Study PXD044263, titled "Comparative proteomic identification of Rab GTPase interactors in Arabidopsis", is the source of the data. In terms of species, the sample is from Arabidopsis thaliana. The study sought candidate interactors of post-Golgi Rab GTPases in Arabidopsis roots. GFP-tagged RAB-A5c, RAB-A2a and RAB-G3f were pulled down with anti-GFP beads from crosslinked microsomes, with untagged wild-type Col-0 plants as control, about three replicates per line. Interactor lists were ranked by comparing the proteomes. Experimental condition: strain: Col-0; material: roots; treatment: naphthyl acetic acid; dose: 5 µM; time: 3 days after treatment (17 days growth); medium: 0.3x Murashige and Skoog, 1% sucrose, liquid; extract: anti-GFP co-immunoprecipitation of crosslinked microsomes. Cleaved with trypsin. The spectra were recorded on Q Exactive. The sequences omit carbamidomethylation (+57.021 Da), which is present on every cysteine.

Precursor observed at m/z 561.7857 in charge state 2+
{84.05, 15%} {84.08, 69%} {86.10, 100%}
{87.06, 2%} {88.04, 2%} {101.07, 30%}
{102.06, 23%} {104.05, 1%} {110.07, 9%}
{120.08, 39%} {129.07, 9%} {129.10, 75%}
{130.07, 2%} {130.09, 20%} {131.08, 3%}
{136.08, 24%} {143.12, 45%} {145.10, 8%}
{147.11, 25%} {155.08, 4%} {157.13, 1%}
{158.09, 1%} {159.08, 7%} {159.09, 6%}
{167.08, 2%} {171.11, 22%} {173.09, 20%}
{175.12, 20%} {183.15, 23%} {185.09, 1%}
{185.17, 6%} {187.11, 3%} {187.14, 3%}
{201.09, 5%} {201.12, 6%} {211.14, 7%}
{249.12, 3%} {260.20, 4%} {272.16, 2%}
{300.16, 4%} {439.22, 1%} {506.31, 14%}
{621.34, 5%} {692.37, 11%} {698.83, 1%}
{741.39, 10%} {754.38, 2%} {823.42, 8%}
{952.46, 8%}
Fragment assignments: 84.05 [imm. E-H2O] | 86.10 [imm. L/I] | 88.04 [imm. D] | 102.06 [imm. E] | 104.05 [imm. M] | 120.08 [imm. F] | 143.12 [a2+] | 158.09 [y1-NH3+] | 171.11 [b2+] | 175.12 [y1+] | 272.16 [a3+] | 300.16 [b3+] | 506.31 [y4+] | 621.34 [y5+] | 692.37 [y6+] | 823.42 [y7+] | 952.46 [y8+]
Shortlist:
  AVEMADAFLR	0.99
Mods: none
Chemical formula: C49H79N13O15S
Theoretical neutral mass: 1121.5539 Da
Precursor error: +2.6 ppm
Bonds covered: 6 of 9
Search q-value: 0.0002